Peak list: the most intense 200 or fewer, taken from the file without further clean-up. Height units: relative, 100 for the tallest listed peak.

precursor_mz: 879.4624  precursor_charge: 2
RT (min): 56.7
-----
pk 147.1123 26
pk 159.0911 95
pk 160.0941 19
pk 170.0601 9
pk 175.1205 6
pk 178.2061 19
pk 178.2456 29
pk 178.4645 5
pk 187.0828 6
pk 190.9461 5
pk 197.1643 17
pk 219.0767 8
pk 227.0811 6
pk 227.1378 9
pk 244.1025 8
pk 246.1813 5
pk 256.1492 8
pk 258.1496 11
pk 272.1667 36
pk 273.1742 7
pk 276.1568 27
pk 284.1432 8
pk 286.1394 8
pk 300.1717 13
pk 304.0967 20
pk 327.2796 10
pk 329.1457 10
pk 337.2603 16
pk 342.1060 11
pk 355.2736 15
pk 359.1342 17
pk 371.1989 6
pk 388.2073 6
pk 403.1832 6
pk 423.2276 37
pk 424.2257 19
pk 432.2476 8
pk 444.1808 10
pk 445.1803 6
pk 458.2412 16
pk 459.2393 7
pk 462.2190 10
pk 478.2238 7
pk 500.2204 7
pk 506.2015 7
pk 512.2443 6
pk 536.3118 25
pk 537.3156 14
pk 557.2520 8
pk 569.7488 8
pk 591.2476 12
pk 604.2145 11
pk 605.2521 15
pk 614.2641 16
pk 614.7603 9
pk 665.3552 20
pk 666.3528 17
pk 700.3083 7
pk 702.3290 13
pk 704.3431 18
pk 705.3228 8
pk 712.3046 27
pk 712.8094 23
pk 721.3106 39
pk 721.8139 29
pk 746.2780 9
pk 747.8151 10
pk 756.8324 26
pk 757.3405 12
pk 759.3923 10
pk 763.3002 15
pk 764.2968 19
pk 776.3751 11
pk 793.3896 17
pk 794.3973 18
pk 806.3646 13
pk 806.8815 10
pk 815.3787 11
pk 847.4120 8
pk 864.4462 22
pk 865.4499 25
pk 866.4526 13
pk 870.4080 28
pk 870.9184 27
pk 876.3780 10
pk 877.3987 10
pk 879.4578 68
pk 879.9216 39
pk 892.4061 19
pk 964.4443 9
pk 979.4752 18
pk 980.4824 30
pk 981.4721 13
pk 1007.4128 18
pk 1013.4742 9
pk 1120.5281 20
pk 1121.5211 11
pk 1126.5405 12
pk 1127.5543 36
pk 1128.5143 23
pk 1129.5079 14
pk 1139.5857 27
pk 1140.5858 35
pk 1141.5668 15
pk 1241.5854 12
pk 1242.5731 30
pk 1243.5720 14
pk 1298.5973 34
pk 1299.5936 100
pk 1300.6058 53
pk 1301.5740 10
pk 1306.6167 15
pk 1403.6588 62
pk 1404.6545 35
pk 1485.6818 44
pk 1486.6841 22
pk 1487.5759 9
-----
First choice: KLLPWLDGMLEADEK, 99%
Modifications: none | Elemental formula: C80H128N18O24S | Theoretical neutral mass: 1756.9070 Da | Matched intensity: 24%
Fragment ions: 159.09 -> W immonium, 879.46 -> prec 2+, 1403.66 -> y12, 1404.65 -> y12 isotope, 276.16 -> y2, 147.11 -> y1, 1120.53 -> y10, 304.10 -> internal DGM, 892.41 -> y8, 160.09 -> W immonium isotope, 704.34 -> y6, 337.26 -> b3-H2O, 355.27 -> b3, 1306.62 -> y11, 702.33 -> y12 2+, 258.15 -> y2-H2O, 462.22 -> y4, 327.28 -> a3, 286.14 -> internal LDG
Likely also present: SAIWGDFDAQEIFEK [z=2] - 423.23 -> y3, 458.24 -> b4, 536.31 -> y4, 665.36 -> y5, 864.45 -> y7, 979.48 -> y8, 1126.54 -> y9, 1298.60 -> y11

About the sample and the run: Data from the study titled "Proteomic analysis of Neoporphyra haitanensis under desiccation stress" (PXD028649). Source species: Pyropia haitanensis. Freeze-dried thalli lysed in SDT buffer, acetone-precipitated, trypsin-digested, desalted; peptides fractionated and analysed by nano-LC (Easy-nLC 1200, PepMap C18) MS/MS on an Orbitrap Fusion Lumos; label-free quantification. Sample details: material: thalli; treatment: desiccation to 5% relative water content. The proteins underwent trypsin digestion. The instrument was Orbitrap Fusion Lumos, and the fragmentation method was HCD.